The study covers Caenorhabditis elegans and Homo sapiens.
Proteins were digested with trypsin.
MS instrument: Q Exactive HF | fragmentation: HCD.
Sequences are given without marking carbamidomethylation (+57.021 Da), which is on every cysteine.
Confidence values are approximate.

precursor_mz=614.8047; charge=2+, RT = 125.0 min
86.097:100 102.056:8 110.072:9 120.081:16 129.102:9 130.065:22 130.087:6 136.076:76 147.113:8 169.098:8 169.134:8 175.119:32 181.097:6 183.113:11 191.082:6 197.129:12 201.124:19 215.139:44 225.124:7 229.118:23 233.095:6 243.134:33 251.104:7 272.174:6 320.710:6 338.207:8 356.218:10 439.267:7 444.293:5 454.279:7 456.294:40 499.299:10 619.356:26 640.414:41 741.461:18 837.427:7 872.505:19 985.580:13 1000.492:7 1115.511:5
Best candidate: LDYW[+31.9898]YPAIR - good, 90%
Modified residues: dioxidation on W4
Formula: C59H81N13O16
Error: +2.0 ppm
Bonds covered: 6 of 8
From protein: Cytochrome c oxidase subunit 4 (cox-4, Q9U329)
Position in protein: 50-58
Organism: Caenorhabditis elegans
Assignments:
| m/z | ion |
|---|---|
| 86.097 | imm L/I |
| 136.076 | imm Y |
| 169.098 | PA internal |
| 175.119 | y1+ |
| 201.124 | a2+ |
| 229.118 | b2+ |
| 439.267 | y4-NH3+ |
| 456.294 | y4+ |
| 619.356 | y5+ |
| 837.427 | y6+ |
| 1000.492 | y7+ |
| 1115.511 | y8+ |